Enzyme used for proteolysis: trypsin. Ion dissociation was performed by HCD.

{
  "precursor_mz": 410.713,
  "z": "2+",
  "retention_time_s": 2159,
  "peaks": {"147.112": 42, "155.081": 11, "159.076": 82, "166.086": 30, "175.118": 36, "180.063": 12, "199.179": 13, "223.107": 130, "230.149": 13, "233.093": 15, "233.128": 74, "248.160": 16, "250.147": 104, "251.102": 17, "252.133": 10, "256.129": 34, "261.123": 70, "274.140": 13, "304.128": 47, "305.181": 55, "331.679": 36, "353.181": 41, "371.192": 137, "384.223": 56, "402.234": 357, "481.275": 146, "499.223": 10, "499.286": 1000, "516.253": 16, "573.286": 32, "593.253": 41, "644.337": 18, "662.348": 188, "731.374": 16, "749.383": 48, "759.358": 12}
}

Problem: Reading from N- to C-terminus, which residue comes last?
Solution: Lysine, written K.

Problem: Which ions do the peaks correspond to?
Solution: 147.112 -> y1, 155.081 -> PG internal, 159.076 -> b2, 223.107 -> SY-CO internal, 230.149 -> y2-H2O, 233.093 -> SY-H2O internal, 233.128 -> YP-CO internal, 248.160 -> y2, 250.147 -> y5 2+, 251.102 -> SY internal, 252.133 -> PPG internal, 256.129 -> PGT internal, 261.123 -> YP internal, 304.128 -> b3-H2O, 305.181 -> y3, 331.679 -> y6 2+, 353.181 -> PPGT internal, 384.223 -> y4-H2O, 402.234 -> y4, 481.275 -> y5-H2O, 499.286 -> y5, 644.337 -> y6-H2O, 662.348 -> y6, 731.374 -> y7-H2O, 749.383 -> y7

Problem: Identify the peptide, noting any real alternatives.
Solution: ASYPPGTK - almost certain

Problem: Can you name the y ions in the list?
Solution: y1, y2, y3, y4, y5, y6 and y7.